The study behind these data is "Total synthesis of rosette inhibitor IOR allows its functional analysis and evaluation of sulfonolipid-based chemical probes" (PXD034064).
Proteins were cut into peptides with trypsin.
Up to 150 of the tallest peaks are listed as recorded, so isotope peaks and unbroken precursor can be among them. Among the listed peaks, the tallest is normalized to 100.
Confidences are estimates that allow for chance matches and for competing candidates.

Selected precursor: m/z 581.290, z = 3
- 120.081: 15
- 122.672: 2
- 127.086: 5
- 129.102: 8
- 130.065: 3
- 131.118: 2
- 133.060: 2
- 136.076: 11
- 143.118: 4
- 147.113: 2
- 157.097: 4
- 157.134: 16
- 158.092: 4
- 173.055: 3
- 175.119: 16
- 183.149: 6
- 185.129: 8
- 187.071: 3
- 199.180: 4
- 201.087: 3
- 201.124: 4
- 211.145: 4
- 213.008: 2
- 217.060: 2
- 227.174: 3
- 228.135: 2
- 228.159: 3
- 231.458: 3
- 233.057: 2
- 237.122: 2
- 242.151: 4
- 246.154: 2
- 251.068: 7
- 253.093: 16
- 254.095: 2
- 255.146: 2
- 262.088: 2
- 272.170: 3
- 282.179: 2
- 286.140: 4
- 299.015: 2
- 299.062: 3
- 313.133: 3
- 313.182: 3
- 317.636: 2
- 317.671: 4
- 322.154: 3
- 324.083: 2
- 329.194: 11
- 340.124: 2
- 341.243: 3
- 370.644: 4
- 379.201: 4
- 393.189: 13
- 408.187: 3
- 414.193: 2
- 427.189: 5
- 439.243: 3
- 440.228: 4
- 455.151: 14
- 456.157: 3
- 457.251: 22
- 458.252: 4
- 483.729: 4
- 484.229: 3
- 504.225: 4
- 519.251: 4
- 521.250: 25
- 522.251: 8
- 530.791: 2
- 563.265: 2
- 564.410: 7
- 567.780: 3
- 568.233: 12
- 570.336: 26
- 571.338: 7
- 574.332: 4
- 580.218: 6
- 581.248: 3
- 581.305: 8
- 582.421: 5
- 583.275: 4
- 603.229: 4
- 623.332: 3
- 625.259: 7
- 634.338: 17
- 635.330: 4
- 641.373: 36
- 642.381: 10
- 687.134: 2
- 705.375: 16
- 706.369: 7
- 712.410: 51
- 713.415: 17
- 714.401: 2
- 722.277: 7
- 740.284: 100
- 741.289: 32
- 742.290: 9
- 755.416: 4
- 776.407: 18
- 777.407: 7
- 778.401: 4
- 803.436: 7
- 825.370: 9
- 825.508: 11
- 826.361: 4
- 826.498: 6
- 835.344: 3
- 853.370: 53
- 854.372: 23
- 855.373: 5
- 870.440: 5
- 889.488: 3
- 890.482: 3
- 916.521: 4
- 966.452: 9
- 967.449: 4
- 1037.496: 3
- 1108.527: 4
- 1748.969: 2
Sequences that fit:
1. HDSDLGDILAAIQAM(ox)R: confident, 99%
Mods: oxidation on M15
Elemental formula: C72H120N22O26S
Calculated monoisotopic mass: 1740.8465 Da
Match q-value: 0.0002
Species: Salpingoeca rosetta
Neutral mass: 1740.848 Da
Residues whose order the peaks leave open: H1-D2
Explained peaks: int(LA-CO) = 157.13; y1-NH3 = 158.09; int(GD) = 173.06; y1 = 175.12; int(LA) = 185.13; int(IL-CO) = 199.18; int(IL) = 227.17; int(IQ) = 242.15; b2 = 253.09; b2 isotope = 254.10; int(DLG) = 286.14; b6++ = 313.13; y5++ = 317.67; y2 = 322.15; y3-CH4SO = 329.19; b3 = 340.12; b7++ = 370.64; y3 = 393.19; b8++ = 427.19; b4 = 455.15; b4 isotope = 456.16; y4-CH4SO = 457.25; y4-CH4SO isotope = 458.25; b9++ = 483.73; b9++ isotope = 484.23; y4-NH3 = 504.23; b10++ = 519.25; y4 = 521.25; y4 isotope = 522.25; b5 = 568.23; y5-CH4SO = 570.34; y5-CH4SO isotope = 571.34; b6 = 625.26; y5 = 634.34; y6-CH4SO = 641.37; y6-CH4SO isotope = 642.38; y6 = 705.38; y7-CH4SO = 712.41; y7-CH4SO isotope = 713.42; b7-H2O = 722.28; b7 = 740.28; b7 isotope = 741.29; b7 2nd isotope = 742.29; y7 = 776.41; y7 isotope = 777.41; a8 = 825.37; b8 = 853.37; b8 isotope = 854.37; b8 2nd isotope = 855.37; y8 = 889.49; b9 = 966.45; b9 isotope = 967.45; b10 = 1037.50; b11 = 1108.53